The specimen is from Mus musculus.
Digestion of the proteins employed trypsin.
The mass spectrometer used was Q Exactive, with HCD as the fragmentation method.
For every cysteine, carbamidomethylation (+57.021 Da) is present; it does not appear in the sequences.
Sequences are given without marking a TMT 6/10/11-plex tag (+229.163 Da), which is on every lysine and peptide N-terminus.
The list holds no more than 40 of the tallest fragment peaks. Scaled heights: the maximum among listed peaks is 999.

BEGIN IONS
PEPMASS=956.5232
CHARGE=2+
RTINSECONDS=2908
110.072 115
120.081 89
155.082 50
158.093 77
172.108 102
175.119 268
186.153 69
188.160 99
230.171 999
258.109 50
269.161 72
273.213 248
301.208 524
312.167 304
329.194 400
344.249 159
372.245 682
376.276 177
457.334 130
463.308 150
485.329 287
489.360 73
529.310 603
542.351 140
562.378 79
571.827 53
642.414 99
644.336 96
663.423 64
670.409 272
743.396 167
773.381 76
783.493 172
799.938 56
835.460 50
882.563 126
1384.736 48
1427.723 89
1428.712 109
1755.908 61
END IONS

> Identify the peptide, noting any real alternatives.
1. AAIGQLVQEEDSIPGR (0.99)

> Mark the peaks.
155.082 is int PG, 158.093 is y1-17, 175.119 is y1, 230.171 is tag ion, 258.109 is int QE, 273.213 is a1, 301.208 is b1, 312.167 is y3-17, 329.194 is y3, 344.249 is a2, 372.245 is b2, 457.334 is a3, 485.329 is b3, 529.310 is y5, 542.351 is b4, 642.414 is a5, 644.336 is y6, 670.409 is b5, 773.381 is y7, 783.493 is b6, 882.563 is b7, 1427.723 is y13